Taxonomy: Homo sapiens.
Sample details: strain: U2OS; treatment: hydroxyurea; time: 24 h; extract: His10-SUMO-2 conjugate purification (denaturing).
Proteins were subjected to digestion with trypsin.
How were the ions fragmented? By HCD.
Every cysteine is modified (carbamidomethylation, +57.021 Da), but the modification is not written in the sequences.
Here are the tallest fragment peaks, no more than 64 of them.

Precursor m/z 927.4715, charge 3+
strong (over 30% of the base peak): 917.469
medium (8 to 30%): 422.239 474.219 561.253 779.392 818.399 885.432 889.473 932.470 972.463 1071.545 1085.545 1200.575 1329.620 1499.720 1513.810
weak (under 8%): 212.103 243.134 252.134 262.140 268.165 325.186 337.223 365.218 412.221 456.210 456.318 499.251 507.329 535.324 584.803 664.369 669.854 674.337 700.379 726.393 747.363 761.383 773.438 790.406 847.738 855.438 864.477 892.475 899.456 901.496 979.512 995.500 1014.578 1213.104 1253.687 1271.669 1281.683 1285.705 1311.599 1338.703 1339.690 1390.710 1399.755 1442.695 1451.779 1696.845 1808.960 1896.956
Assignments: 262.140 is y(2) +DK | 474.219 is y(4) +PD | 561.253 is y(5) +S | 674.337 is y(6) +L | 885.432 is y(8) +PN | 972.463 is y(9) +S | 1085.545 is y(10) +I | 1200.575 is y(11) +D | 1329.620 is y(12) +E | 1442.695 is y(13) +I | 1499.720 is y(14) +G | 855.438 is y(16)^2 +PL | 932.470 is y(18)^2 +PG | 747.363 is b(7) | 818.399 is b(8) +A | 917.469 is b(9) +V | 1071.545 is b(11) +PG | 584.803 is b(12)^2 +P | 1281.683 is b(13) +L | 1338.703 is b(14) +G | 669.854 is b(14)^2 | 1451.779 is b(15) +I | 726.393 is b(15)^2 | 456.210 is y(4)-18 | 1311.599 is y(12)-18 | 899.456 is b(9)-18 | 499.251 is b(10)-17^2 | 790.406 is a(8) | 889.473 is a(9) | 1253.687 is a(13) | 1390.710 is p^2 | 212.103 is internal PN | 243.134 is internal IE | 252.134 is internal PGP | 268.165 is internal AVP | 325.186 is internal PNL | 365.218 is internal PGPL | 412.221 is internal ISPN | 422.239 is internal PGPLG | 535.324 is internal PGPLGI
Peptide call: TTGTRETAVPGPLGIEDISPNLSPDDK
Probability: 0.99
Molecular formula: C118H194N32O45; Theoretical neutral mass: 2779.3876 Da; Protein match: TP53-binding protein 1 (TP53BP1, Q12888); Residues: 1408-1434; Organism: Homo sapiens; Measured neutral mass: 2779.393 Da